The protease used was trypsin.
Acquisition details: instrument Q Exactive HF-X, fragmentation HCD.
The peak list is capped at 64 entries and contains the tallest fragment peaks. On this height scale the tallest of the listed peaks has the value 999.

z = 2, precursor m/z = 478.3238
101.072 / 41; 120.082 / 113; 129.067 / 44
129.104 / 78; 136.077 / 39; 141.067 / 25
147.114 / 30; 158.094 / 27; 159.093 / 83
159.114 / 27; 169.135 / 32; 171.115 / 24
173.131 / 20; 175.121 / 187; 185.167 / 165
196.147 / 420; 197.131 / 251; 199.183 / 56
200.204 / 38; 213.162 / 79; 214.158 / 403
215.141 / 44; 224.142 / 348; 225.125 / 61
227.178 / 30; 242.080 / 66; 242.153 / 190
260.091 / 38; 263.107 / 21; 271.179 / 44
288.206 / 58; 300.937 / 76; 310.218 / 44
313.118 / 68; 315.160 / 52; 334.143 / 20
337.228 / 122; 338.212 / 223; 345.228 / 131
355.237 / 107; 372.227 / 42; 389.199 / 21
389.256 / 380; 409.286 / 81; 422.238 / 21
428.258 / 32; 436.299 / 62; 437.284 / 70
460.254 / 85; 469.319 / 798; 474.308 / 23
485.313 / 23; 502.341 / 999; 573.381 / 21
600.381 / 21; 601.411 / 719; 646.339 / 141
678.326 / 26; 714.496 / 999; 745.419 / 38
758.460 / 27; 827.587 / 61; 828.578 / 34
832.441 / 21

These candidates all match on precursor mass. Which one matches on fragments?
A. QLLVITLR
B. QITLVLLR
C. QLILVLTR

Pick A, QLLVITLR. The b and y ion matches total 9 for A, 5 for B and 7 for C.

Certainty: 99%
Fragment assignments: y4 (502.341); y6 (714.496); precursor-H2O^2 (469.319); y5 (601.411); a2 (214.158); y3 (389.256); b2-H2O (224.142); int IT-H2O (197.131); b3-NH3 (338.212); b2 (242.153); y1 (175.121); int LV-CO (185.167); b3-H2O (337.228); b3 (355.237); int LV (213.162); b4-NH3 (437.284); b4-H2O (436.299); b2-NH3 (225.125); y7 (827.587); y2 (288.206); int LL-CO (199.183); int IT (215.141); y2-NH3 (271.179); y3-NH3 (372.227); a1 (101.072); int LL (227.178); y1-NH3 (158.094); y4-NH3 (485.313)